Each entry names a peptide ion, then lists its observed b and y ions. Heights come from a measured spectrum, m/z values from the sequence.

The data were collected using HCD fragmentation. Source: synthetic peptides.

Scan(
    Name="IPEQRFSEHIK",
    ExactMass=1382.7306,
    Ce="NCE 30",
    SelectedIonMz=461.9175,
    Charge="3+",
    mz=np.array([147.113, 211.144, 260.197, 397.256, 522.783, 562.778, 587.304, 635.831, 1124.548]),
    intensity=np.array([9, 1, 7, 3, 15, 10, 20, 100, 2]),
    ann=["y1+", "b2+", "y2+", "y3+", "y8++", "b9++", "y9++", "y10++", "b9+"]
)

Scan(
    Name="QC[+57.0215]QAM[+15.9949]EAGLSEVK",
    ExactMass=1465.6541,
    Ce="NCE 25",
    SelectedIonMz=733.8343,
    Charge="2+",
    mz=np.array([147.113, 246.181, 289.096, 375.224, 417.155, 462.256, 488.192, 525.760, 575.340, 589.790, 632.361, 635.228, 669.805, 703.398, 764.270, 832.441, 835.307, 892.329, 979.477, 1005.413, 1050.514, 1178.572, 1221.487]),
    intensity=np.array([39, 52, 70, 24, 21, 91, 12, 6, 18, 21, 100, 6, 30, 85, 6, 79, 9, 6, 67, 6, 67, 36, 3]),
    ann=["y1+", "y2+", "b2+", "y3+", "b3+", "y4+", "b4+", "y10++", "y5+", "y11++", "y6+", "b5+", "y12++", "y7+", "b6+", "y8+", "b7+", "b8+", "y9+", "b9+", "y10+", "y11+", "b11+"]
)

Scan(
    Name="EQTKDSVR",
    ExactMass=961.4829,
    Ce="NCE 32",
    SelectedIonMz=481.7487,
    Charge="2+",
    mz=np.array([175.119, 244.129, 258.108, 274.187, 302.674, 353.198, 361.219, 417.227, 476.246, 604.341, 705.389, 788.378]),
    intensity=np.array([34, 5, 14, 5, 9, 17, 48, 5, 74, 44, 100, 6]),
    ann=["y1+", "b4++", "b2+", "y2+", "y5++", "y6++", "y3+", "y7++", "y4+", "y5+", "y6+", "b7+"]
)

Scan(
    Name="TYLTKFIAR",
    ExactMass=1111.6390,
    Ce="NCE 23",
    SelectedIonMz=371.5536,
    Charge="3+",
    mz=np.array([175.119, 246.156, 253.658, 265.118, 317.705, 359.240, 368.229, 378.202, 424.771, 479.250, 506.309, 634.404, 735.451, 754.413]),
    intensity=np.array([2, 7, 2, 12, 13, 9, 20, 2, 100, 1, 65, 15, 11, 1]),
    ann=["y1+", "y2+", "y4++", "b2+", "y5++", "y3+", "y6++", "b3+", "y7++", "b4+", "y4+", "y5+", "y6+", "b6+"]
)

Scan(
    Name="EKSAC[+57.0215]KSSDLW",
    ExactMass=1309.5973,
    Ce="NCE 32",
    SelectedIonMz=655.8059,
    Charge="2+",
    mz=np.array([205.097, 258.145, 318.181, 345.177, 416.214, 497.219, 553.761, 576.245, 591.285, 704.340, 735.367, 791.372, 878.404, 895.398, 966.435, 993.431, 1053.467, 1106.515]),
    intensity=np.array([100, 18, 32, 18, 9, 26, 21, 6, 13, 12, 22, 5, 8, 26, 20, 32, 65, 38]),
    ann=["y1+", "b2+", "y2+", "b3+", "b4+", "b9++", "b10++", "b5+", "y10++", "b6+", "y6+", "b7+", "b8+", "y7+", "y8+", "b9+", "y9+", "b10+"]
)

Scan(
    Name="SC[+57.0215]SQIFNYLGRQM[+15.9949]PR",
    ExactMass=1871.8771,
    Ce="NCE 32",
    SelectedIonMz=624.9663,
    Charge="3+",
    mz=np.array([175.119, 248.070, 272.172, 335.102, 380.698, 437.240, 463.161, 518.771, 547.266, 575.793, 649.327, 705.869, 769.898, 813.414, 893.430]),
    intensity=np.array([3, 34, 3, 3, 3, 2, 5, 5, 1, 12, 58, 40, 28, 100, 3]),
    ann=["y1+", "b2+", "y2+", "b3+", "y6++", "y7++", "b4+", "y8++", "y4+", "y9++", "y10++", "y11++", "y12++", "y13++", "y14++"]
)

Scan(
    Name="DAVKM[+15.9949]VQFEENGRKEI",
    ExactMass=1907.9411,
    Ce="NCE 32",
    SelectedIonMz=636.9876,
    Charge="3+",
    mz=np.array([132.102, 187.071, 286.140, 301.685, 330.673, 358.706, 389.239, 394.702, 414.235, 423.227, 468.236, 487.749, 532.758, 561.270, 602.362, 625.312, 660.339, 674.846, 748.364, 788.397, 812.412, 845.448, 861.946, 889.431, 935.466, 974.490, 1121.559]),
    intensity=np.array([22, 93, 26, 7, 11, 30, 11, 22, 26, 30, 7, 15, 11, 56, 44, 30, 59, 37, 67, 52, 78, 100, 30, 11, 11, 67, 63]),
    ann=["y1+", "b2+", "b3+", "y5++", "b6++", "y6++", "y3+", "b7++", "b4+", "y7++", "b8++", "y8++", "b9++", "b5+", "y5+", "y10++", "b6+", "y11++", "y12++", "b7+", "y13++", "y7+", "y14++", "b15++", "b8+", "y8+", "y9+"]
)

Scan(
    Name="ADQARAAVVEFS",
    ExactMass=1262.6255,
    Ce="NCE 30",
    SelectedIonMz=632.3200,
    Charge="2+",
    mz=np.array([106.050, 253.118, 315.130, 342.675, 382.161, 392.209, 441.743, 481.229, 506.265, 542.268, 580.298, 613.305, 684.342, 783.411, 878.473, 882.479, 949.510, 1011.522, 1158.590]),
    intensity=np.array([10, 64, 2, 5, 5, 12, 9, 2, 8, 3, 1, 2, 15, 56, 1, 52, 2, 100, 2]),
    ann=["y1+", "y2+", "b3+", "b7++", "y3+", "b8++", "b9++", "y4+", "b10++", "b5+", "y5+", "b6+", "b7+", "b8+", "y8+", "b9+", "y9+", "b10+", "b11+"]
)

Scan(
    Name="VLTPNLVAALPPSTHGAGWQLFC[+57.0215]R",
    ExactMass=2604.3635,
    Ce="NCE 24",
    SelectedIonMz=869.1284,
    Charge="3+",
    mz=np.array([213.160, 314.207, 482.218, 525.303, 616.293, 638.387, 723.361, 737.456, 758.859, 807.386, 808.493, 863.928, 879.530, 899.446, 934.965, 966.461, 984.499, 992.614, 1041.041, 1094.520, 1098.063, 1146.589, 1197.113, 1231.579, 1516.711, 1613.764]),
    intensity=np.array([24, 15, 1, 5, 2, 6, 1, 5, 3, 100, 2, 15, 3, 19, 49, 2, 26, 3, 5, 3, 3, 23, 7, 1, 1, 8]),
    ann=["b2+", "b3+", "y3+", "b5+", "y10++", "b6+", "y5+", "b7+", "y13++", "y14++", "b8+", "y15++", "b9+", "y16++", "y17++", "y7+", "y18++", "b10+", "y19++", "y9+", "y20++", "y21++", "y22++", "y10+", "y13+", "y14+"]
)

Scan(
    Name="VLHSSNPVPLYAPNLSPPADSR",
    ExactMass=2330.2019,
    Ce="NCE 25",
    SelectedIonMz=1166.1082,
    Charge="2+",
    mz=np.array([262.151, 350.219, 437.251, 524.283, 638.326, 642.321, 729.353, 834.447, 842.437, 1053.532, 1060.032, 1124.569, 1207.647, 1278.684, 1287.633, 1400.717, 1497.770, 1602.864, 1689.896, 1693.891, 1807.934, 1981.998]),
    intensity=np.array([25, 21, 18, 7, 43, 82, 25, 100, 11, 57, 50, 36, 21, 43, 11, 7, 100, 14, 32, 32, 11, 7]),
    ann=["y2+", "b3+", "b4+", "b5+", "b6+", "y6+", "y7+", "b8+", "y8+", "y10+", "y20++", "y11+", "b11+", "b12+", "y12+", "y13+", "y14+", "b15+", "b16+", "y16+", "y17+", "y19+"]
)

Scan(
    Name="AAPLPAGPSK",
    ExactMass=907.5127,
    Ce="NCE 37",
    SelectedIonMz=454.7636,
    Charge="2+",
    mz=np.array([143.081, 147.113, 234.145, 240.134, 278.658, 331.198, 388.219, 459.256, 556.309, 669.393, 766.446]),
    intensity=np.array([8, 3, 2, 5, 16, 12, 28, 14, 100, 8, 6]),
    ann=["b2+", "y1+", "y2+", "b3+", "y6++", "y3+", "y4+", "y5+", "y6+", "y7+", "y8+"]
)

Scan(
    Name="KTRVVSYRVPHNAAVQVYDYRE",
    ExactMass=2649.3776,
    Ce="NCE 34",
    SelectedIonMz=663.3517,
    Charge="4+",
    mz=np.array([148.060, 304.162, 373.161, 386.251, 441.926, 467.225, 479.941, 495.796, 503.620, 527.299, 545.330, 560.322, 582.252, 593.856, 603.008, 662.386, 671.420, 719.407, 745.315, 754.926, 790.444, 839.979, 844.384, 904.008, 953.542, 972.442, 1071.510, 1142.548]),
    intensity=np.array([12, 3, 5, 1, 22, 67, 100, 3, 92, 46, 6, 5, 23, 4, 8, 38, 2, 7, 41, 11, 43, 29, 30, 20, 3, 19, 6, 3]),
    ann=["y1+", "y2+", "y5++", "b3+", "b11+++", "y3+", "b12+++", "b8++", "b13+++", "b14+++", "b9++", "b15+++", "y4+", "b10++", "b16+++", "b11++", "b6+", "b12++", "y5+", "b13++", "b14++", "b15++", "y6+", "b16++", "b17++", "y7+", "y8+", "y9+"]
)